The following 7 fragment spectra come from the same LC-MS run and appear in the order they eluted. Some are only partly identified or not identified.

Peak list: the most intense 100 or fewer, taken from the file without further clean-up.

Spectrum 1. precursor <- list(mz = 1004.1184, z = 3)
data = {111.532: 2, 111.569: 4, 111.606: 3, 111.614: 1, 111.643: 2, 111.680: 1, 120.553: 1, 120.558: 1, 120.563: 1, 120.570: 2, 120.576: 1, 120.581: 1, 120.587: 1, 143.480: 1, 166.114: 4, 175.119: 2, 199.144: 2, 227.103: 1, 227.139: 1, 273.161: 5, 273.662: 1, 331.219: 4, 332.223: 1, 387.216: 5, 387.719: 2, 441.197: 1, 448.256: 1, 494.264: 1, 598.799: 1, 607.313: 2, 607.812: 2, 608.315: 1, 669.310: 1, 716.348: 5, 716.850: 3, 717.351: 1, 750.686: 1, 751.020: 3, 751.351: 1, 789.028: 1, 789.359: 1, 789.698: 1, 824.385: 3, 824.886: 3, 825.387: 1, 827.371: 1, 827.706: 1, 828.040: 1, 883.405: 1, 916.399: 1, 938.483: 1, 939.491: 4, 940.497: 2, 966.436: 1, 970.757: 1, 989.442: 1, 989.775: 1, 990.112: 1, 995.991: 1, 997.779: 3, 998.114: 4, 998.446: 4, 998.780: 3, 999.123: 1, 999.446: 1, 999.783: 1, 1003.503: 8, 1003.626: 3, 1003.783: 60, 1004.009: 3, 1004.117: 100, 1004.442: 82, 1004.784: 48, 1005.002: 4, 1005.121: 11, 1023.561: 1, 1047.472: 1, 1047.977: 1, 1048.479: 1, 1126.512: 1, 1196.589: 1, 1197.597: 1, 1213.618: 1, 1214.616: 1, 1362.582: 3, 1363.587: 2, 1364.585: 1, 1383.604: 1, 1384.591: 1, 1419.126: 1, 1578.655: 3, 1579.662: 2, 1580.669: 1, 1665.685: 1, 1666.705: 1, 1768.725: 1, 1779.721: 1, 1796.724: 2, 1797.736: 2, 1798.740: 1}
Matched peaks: 175.119 y1 | 331.219 y2 | 166.114 y2++ | 273.161 y4++ | 387.216 y6++ | 494.264 y8++ | 1213.618 y10 | 607.313 y10++ | 716.348 y12++ | 824.385 y14++ | 1047.472 y18++ | 1196.589 y10-NH3 | 598.799 y10-NH3++ | 1383.604 y24-NH3++ | 1779.721 b16-H2O | 1004.117 precursor+++ | 441.197 internal-PEVD | 669.310 internal-PEVDLD | 273.662 y4++ isotope | 332.223 y2 isotope | 387.719 y6++ isotope | 607.812 y10++ isotope | 608.315 y10++ 2nd isotope | 716.850 y12++ isotope | 717.351 y12++ 2nd isotope | 824.886 y14++ isotope | 825.387 y14++ 2nd isotope | 1047.977 y18++ isotope | 1048.479 y18++ 2nd isotope | 1197.597 y10-NH3 isotope | 1214.616 y10 isotope
Candidate peptides:
- [+43.0058]-ALTSDDDRPYADTDSMPEVDLDVDRR | 35%
- none of these | 65%

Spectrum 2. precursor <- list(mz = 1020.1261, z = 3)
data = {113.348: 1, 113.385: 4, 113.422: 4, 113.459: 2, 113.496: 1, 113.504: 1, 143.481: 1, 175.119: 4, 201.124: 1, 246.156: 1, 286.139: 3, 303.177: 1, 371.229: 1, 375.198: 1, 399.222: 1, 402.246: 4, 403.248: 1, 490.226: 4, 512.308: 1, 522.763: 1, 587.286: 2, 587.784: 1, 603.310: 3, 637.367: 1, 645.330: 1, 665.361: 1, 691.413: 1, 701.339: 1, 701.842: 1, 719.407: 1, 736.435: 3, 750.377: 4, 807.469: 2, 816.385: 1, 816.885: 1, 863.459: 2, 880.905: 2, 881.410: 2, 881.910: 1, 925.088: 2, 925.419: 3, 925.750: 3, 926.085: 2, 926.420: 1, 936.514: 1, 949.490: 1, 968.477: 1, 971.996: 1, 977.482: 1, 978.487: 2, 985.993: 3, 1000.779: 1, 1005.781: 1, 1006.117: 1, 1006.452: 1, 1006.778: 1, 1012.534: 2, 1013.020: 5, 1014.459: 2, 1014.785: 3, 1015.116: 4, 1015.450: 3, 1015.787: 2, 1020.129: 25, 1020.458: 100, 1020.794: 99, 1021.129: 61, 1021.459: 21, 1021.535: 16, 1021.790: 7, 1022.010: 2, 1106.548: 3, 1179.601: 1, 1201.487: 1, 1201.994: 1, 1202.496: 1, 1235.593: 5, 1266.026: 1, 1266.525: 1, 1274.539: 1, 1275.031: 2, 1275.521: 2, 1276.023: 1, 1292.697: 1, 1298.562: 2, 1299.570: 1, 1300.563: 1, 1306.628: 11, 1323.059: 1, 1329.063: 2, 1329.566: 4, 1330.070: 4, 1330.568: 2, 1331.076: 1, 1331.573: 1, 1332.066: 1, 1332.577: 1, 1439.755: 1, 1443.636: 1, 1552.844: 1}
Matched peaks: 175.119 y1 | 303.177 y2 | 402.246 y3 | 645.330 y5 | 522.763 y8++ | 587.286 y9++ | 701.339 y11++ | 816.385 y13++ | 880.905 y14++ | 925.088 y22+++ | 286.139 b3 | 399.222 b4 | 512.308 b5 | 1298.562 b11 | 1329.063 b22++ | 371.229 a4 | 1014.459 precursor-NH3+++ | 1020.129 precursor+++ | 403.248 y3 isotope | 587.784 y9++ isotope | 701.842 y11++ isotope | 816.885 y13++ isotope | 881.410 y14++ isotope | 881.910 y14++ 2nd isotope | 925.419 y22+++ isotope | 925.750 y22+++ 2nd isotope | 926.085 y22+++ 3rd isotope | 1014.785 precursor-NH3+++ isotope | 1015.116 precursor-NH3+++ 2nd isotope | 1015.450 precursor-NH3+++ 3rd isotope | 1299.570 b11 isotope | 1300.563 b11 2nd isotope | 1329.566 b22++ isotope | 1330.070 b22++ 2nd isotope | 1330.568 b22++ 3rd isotope
Candidate peptides:
- VADILFNEQMDETEVEERNEQDVQR, carrying a sodium ion in place of a proton (+21.982 Da) at an undetermined site | 90%

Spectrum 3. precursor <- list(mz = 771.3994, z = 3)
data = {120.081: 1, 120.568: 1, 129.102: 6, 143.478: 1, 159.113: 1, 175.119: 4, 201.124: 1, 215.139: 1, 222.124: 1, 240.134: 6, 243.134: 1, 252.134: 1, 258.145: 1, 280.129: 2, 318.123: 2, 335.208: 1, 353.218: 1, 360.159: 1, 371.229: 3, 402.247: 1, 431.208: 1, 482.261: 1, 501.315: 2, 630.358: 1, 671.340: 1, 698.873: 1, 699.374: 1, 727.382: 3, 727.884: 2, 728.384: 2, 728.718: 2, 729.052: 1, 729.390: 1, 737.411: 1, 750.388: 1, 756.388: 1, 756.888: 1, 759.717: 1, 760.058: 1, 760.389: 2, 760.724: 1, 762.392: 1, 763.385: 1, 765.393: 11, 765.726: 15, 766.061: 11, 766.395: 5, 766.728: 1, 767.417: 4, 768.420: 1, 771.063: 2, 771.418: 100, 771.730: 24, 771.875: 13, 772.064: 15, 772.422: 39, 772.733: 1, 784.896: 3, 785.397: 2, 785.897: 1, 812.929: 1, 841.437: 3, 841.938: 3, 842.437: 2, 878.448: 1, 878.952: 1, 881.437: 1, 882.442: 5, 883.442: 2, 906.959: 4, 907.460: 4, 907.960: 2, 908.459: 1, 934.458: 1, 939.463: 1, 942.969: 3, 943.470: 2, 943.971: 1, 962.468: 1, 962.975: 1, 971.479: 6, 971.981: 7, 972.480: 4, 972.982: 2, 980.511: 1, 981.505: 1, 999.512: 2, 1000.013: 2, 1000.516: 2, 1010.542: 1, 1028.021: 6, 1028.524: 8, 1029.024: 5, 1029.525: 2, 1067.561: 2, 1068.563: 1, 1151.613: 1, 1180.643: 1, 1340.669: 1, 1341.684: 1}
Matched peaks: 175.119 y1 | 402.247 y3 | 501.315 y4 | 630.358 y5 | 767.417 y6 | 882.442 y7 | 1067.561 y8 | 1180.643 y9 | 1340.669 y10 | 727.382 y11++ | 784.896 y12++ | 841.437 y13++ | 906.959 y14++ | 971.479 y15++ | 1028.021 y16++ | 728.384 y17+++ | 258.145 b2 | 371.229 b3 | 750.388 y6-NH3 | 962.468 y15-H2O++ | 240.134 b2-H2O | 120.568 b2-H2O++ | 353.218 b3-H2O | 482.261 b4-H2O | 765.393 precursor-H2O+++ | 215.139 internal-IE-CO | 243.134 internal-IE | 360.159 internal-MLD | 727.884 y11++ isotope | 728.718 y17+++ isotope | 729.052 y17+++ 2nd isotope | 729.390 y17+++ 3rd isotope | 765.726 precursor-H2O+++ isotope | 766.061 precursor-H2O+++ 2nd isotope | 766.395 precursor-H2O+++ 3rd isotope | 768.420 y6 isotope | 785.397 y12++ isotope | 785.897 y12++ 2nd isotope | 841.938 y13++ isotope | 842.437 y13++ 2nd isotope | 883.442 y7 isotope | 907.460 y14++ isotope | 907.960 y14++ 2nd isotope | 908.459 y14++ 3rd isotope | 962.975 y15-H2O++ isotope | 971.981 y15++ isotope | 972.480 y15++ 2nd isotope | 972.982 y15++ 3rd isotope | 1028.524 y16++ isotope | 1029.024 y16++ 2nd isotope | 1029.525 y16++ 3rd isotope | 1068.563 y8 isotope | 1341.684 y10 isotope
Candidate peptides:
- EKIEMLDLC[+57.0215]LK[+57.0215]DHEVNIR | 60%
- EKIEMLDLC[+57.0215]LKD[+57.0215]HEVNIR | 5%
- EKIEMLD[+57.0215]LC[+57.0215]LKDHEVNIR | 5%
- none of these | 30%
Localization is not certain.

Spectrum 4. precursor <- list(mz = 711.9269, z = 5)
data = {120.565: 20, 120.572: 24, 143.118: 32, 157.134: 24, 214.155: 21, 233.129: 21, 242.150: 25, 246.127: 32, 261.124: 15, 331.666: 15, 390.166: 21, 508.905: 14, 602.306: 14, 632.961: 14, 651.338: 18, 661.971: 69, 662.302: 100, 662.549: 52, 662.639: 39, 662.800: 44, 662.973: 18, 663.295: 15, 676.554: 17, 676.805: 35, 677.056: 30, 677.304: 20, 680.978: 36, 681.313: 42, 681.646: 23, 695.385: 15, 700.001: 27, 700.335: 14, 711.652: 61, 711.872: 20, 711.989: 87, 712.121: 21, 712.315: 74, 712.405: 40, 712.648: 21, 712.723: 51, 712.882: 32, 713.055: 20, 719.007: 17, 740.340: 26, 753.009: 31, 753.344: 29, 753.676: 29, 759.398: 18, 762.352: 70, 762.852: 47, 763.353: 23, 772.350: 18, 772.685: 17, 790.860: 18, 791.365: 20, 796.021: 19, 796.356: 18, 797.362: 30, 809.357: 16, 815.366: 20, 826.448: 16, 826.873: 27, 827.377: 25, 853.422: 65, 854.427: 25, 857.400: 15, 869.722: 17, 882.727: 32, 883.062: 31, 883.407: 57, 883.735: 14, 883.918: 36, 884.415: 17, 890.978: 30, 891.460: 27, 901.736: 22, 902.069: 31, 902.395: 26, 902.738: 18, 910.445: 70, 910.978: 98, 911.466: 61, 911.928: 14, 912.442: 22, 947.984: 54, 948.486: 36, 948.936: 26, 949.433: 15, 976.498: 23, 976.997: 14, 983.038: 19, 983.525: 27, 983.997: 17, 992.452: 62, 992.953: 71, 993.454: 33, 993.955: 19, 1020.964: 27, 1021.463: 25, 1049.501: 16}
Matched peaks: 762.352 y12++ | 826.873 y13++ | 948.936 y15++ | 632.961 y15+++ | 992.452 y16++ | 661.971 y16+++ | 753.009 y18+++ | 901.736 y21+++ | 740.340 b7 | 853.422 b8 | 662.302 y16+++ isotope | 662.639 y16+++ 2nd isotope | 662.973 y16+++ 3rd isotope | 753.344 y18+++ isotope | 753.676 y18+++ 2nd isotope | 762.852 y12++ isotope | 763.353 y12++ 2nd isotope | 827.377 y13++ isotope | 854.427 b8 isotope | 902.069 y21+++ isotope | 949.433 y15++ isotope | 992.953 y16++ isotope | 993.454 y16++ 2nd isotope | 993.955 y16++ 3rd isotope
Candidate peptides:
- MTDGHVVLPYE[+57.0215]C[+57.0215]ISMIEPHREAYEEHEAR | 65%
- MTDGH[+57.0215]VVLPYEC[+57.0215]ISMIEPHREAYEEHEAR | 5%
- none of these | 30%
Localization is not certain.

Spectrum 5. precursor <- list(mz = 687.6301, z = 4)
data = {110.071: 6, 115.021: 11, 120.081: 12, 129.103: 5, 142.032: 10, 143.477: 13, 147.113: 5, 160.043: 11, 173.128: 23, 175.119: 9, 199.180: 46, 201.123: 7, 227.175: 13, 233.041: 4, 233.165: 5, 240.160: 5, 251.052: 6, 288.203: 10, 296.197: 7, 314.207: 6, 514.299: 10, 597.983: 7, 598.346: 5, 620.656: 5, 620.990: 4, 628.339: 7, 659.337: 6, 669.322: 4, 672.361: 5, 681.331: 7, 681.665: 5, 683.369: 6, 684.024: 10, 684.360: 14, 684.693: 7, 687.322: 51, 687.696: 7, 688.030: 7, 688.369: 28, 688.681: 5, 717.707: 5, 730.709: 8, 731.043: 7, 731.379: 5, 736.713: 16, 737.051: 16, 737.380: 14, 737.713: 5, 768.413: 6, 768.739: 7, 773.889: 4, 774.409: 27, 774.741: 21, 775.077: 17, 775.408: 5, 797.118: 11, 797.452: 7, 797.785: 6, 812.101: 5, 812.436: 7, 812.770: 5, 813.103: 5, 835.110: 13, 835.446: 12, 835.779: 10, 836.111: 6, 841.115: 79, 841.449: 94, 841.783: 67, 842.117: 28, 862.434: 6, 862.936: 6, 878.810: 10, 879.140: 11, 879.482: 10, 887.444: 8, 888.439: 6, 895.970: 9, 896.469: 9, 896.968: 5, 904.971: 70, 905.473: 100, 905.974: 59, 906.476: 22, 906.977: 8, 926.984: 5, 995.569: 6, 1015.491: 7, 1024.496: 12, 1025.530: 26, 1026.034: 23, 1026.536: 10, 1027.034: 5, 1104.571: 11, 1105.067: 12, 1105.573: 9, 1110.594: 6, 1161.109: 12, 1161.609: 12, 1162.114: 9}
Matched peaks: 147.113 y1 | 995.569 y8 | 1110.594 y9 | 862.434 y14++ | 1025.530 y17++ | 684.024 y17+++ | 717.707 y18+++ | 1104.571 y19++ | 736.713 y19+++ | 1161.109 y20++ | 774.409 y20+++ | 812.101 y21+++ | 841.115 y22+++ | 878.810 y23+++ | 227.175 b2 | 314.207 b3 | 129.103 y1-H2O | 296.197 b3-H2O | 199.180 a2 | 683.369 precursor-NH3++++ | 120.081 Imm-F | 684.360 y17+++ isotope | 684.693 y17+++ 2nd isotope | 737.051 y19+++ isotope | 737.380 y19+++ 2nd isotope | 737.713 y19+++ 3rd isotope | 774.741 y20+++ isotope | 775.077 y20+++ 2nd isotope | 775.408 y20+++ 3rd isotope | 812.436 y21+++ isotope | 812.770 y21+++ 2nd isotope | 813.103 y21+++ 3rd isotope | 841.449 y22+++ isotope | 841.783 y22+++ 2nd isotope | 842.117 y22+++ 3rd isotope | 862.936 y14++ isotope | 879.140 y23+++ isotope | 879.482 y23+++ 2nd isotope | 1026.034 y17++ isotope | 1026.536 y17++ 2nd isotope | 1027.034 y17++ 3rd isotope | 1105.067 y19++ isotope | 1105.573 y19++ 2nd isotope | 1161.609 y20++ isotope | 1162.114 y20++ 2nd isotope
Candidate peptides:
- IISILGTPTKLENEQDAYSR[+14.0157]PLFK | 80%
- none of these | 20%

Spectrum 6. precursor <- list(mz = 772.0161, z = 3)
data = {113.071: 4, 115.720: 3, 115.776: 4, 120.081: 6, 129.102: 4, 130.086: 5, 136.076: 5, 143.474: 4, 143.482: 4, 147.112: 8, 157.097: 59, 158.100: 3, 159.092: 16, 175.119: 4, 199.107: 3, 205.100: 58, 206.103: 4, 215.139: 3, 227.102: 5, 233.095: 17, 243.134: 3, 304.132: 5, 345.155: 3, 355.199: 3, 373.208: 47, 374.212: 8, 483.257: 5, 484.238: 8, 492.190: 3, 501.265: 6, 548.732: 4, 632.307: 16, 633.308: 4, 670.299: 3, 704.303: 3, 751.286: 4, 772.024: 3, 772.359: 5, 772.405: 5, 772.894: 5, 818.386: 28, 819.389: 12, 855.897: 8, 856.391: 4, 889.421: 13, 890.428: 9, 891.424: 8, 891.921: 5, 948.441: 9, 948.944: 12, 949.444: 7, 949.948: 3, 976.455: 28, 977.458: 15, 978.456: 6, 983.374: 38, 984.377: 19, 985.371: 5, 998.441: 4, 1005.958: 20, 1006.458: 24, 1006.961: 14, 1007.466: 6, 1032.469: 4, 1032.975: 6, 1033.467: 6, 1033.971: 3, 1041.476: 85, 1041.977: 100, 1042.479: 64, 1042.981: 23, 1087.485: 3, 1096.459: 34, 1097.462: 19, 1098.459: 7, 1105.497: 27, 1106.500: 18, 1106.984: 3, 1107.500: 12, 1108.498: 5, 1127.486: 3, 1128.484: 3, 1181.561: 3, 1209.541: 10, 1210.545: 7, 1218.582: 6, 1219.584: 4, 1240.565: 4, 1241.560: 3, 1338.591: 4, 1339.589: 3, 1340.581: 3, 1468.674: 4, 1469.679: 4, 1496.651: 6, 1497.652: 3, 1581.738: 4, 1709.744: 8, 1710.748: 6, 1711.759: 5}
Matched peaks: 147.112 y1 | 373.208 y3 | 501.265 y4 | 632.307 y5 | 818.386 y6 | 889.421 y7 | 976.455 y8 | 1105.497 y9 | 1218.582 y10 | 1468.674 y12 | 855.897 y14++ | 948.441 y16++ | 1005.958 y17++ | 1041.476 y18++ | 233.095 b2 | 304.132 b3 | 983.374 b9 | 1096.459 b10 | 1209.541 b11 | 1338.591 b12 | 1496.651 b14 | 129.102 y1-H2O | 130.086 y1-NH3 | 355.199 y3-H2O | 483.257 y4-H2O | 484.238 y4-NH3 | 1087.485 y9-H2O | 1032.469 y18-H2O++ | 205.100 a2 | 199.107 internal-PE-CO | 215.139 internal-EL-CO | 227.102 internal-PE | 243.134 internal-EL | 345.155 internal-SAW | 159.092 Imm-W | 206.103 a2 isotope | 374.212 y3 isotope | 633.308 y5 isotope | 819.389 y6 isotope | 856.391 y14++ isotope | 890.428 y7 isotope | 891.424 y7 2nd isotope | 948.944 y16++ isotope | 949.444 y16++ 2nd isotope | 949.948 y16++ 3rd isotope | 977.458 y8 isotope | 978.456 y8 2nd isotope | 984.377 b9 isotope | 1006.458 y17++ isotope | 1006.961 y17++ 2nd isotope | 1007.466 y17++ 3rd isotope | 1032.975 y18-H2O++ isotope | 1041.977 y18++ isotope | 1042.479 y18++ 2nd isotope | 1042.981 y18++ 3rd isotope | 1097.462 b10 isotope | 1098.459 b10 2nd isotope | 1106.500 y9 isotope | 1107.500 y9 2nd isotope | 1108.498 y9 3rd isotope | 1210.545 b11 isotope | 1219.584 y10 isotope | 1339.589 b12 isotope | 1340.581 b12 2nd isotope | 1469.679 y12 isotope | 1497.652 b14 isotope
Candidate peptides:
- TMADNAELDIIESAWMQPEK plus a sodium ion in place of a proton (+21.982 Da), site not determined | 90%

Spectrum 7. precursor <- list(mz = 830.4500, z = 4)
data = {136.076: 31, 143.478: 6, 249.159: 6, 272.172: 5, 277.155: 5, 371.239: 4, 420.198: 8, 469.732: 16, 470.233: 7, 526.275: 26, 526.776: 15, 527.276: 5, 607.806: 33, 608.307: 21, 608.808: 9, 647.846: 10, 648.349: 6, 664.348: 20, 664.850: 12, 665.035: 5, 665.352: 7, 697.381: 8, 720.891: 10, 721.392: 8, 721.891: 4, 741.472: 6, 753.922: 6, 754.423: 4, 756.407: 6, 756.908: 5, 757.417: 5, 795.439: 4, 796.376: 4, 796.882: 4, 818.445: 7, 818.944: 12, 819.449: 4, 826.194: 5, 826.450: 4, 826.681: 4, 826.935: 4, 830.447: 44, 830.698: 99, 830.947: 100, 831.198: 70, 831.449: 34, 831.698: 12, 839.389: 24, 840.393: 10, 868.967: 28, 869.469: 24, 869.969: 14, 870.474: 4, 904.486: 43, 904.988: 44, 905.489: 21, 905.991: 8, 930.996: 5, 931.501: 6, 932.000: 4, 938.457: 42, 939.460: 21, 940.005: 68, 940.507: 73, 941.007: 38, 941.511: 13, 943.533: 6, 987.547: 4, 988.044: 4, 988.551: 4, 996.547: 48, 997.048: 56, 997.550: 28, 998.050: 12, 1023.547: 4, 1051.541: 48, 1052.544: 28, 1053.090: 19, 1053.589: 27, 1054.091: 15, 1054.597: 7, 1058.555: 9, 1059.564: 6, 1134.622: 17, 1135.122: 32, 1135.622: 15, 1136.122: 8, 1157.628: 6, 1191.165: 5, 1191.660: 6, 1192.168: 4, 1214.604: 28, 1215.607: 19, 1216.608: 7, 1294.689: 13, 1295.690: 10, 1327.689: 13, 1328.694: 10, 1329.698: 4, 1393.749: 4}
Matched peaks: no assignments
Candidate peptides: unknown

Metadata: The biological source of the sample is Caenorhabditis elegans. Recombinant proteins cross-linked with 0.5 mM BS3, cross-linked bands excised from SDS-PAGE, in-gel trypsin digest; Vanquish Neo with 50 cm µPAC Neo column, 60 min gradient; Orbitrap Ascend DDA, stepped HCD. Conditions of this sample: treatment: BS3 cross-linking; dose: 0.5 mM BS3; extract: in-gel trypsin digest of cross-linked bands. The protease here was trypsin. Instrument | Orbitrap Ascend.